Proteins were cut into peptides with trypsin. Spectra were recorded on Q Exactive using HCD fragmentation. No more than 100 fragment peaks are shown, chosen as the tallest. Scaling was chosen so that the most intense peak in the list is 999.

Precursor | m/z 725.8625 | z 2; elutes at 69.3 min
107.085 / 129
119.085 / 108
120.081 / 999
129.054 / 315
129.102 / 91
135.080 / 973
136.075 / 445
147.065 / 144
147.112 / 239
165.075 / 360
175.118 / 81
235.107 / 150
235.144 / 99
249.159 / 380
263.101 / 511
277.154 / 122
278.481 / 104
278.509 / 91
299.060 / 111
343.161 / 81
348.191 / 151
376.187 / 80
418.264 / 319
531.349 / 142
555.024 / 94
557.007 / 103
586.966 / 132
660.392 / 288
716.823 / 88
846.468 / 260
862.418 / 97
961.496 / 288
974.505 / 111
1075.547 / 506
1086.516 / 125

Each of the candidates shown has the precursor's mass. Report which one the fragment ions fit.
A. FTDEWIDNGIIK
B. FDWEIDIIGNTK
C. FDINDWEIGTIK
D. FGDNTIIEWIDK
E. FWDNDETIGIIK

C fits best. Match counts for b and y ions: 1 for A, 2 for B, 9 for C, 1 for D and 1 for E.

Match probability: 99%
Labelled peaks:
mz,ion
120.081,immonium F
263.101,b2
1075.547,y9
418.264,y4
660.392,y6
961.496,y8
846.468,y7
147.112,y1
348.191,a3
235.107,a2
531.349,y5
129.102,y1-H2O
343.161,int DIN
376.187,b3